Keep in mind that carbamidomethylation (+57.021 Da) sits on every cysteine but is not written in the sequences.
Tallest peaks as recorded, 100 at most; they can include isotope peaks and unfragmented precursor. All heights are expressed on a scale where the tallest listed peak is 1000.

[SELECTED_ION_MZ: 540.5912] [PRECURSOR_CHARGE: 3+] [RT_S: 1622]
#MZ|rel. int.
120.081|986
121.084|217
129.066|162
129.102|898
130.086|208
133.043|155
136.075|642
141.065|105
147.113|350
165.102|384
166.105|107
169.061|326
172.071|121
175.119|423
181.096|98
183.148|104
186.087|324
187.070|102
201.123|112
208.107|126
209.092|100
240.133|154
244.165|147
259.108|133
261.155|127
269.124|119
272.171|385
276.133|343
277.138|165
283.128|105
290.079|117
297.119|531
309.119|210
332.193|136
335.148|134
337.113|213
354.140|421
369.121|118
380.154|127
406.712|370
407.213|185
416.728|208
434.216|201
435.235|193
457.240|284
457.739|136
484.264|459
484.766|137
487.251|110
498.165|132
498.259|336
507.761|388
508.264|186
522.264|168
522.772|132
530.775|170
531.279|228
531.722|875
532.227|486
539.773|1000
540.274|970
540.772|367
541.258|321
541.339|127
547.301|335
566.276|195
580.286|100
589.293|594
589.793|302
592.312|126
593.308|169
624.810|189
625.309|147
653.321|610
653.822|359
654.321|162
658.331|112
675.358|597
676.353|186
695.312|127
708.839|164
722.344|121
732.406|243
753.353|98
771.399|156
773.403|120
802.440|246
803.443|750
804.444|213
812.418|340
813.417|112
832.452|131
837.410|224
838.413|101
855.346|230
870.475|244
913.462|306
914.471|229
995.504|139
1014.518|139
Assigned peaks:
* 175.119 = y1
* 335.148 = y2
* 434.216 = y3
* 547.301 = y4
* 675.358 = y5
* 812.418 = y6
* 406.712 = y6++
* 913.462 = y7
* 457.240 = y7++
* 1014.518 = y8
* 507.761 = y8++
* 589.293 = y9++
* 624.810 = y10++
* 653.321 = y11++
* 187.070 = b2
* 658.331 = y5-NH3
* 580.286 = y9-H2O++
* 708.839 = y12-NH3++
* 169.061 = b2-H2O
* 297.119 = b3-H2O
* 354.140 = b4-H2O
* 133.043 = imm C(cam)
* 136.075 = imm Y
* 407.213 = y6++ iso1
* 457.739 = y7++ iso1
* 508.264 = y8++ iso1
* 589.793 = y9++ iso1
* 625.309 = y10++ iso1
* 653.822 = y11++ iso1
* 654.321 = y11++ iso2
* 813.417 = y6 iso1
* 914.471 = y7 iso1
Candidates, best first:
  EGQGAYTTHQLVCR (confidence 0.99)
Calculated monoisotopic mass: 1618.7522 Da | Explained intensity: 35% | Backbone bonds with an ion: 12 of 13 | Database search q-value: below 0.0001 | Order not shown by the fragments: E1-G2

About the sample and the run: Organism: Nasonia vitripennis. The proteins had been digested by trypsin. Instrument | Q Exactive HF.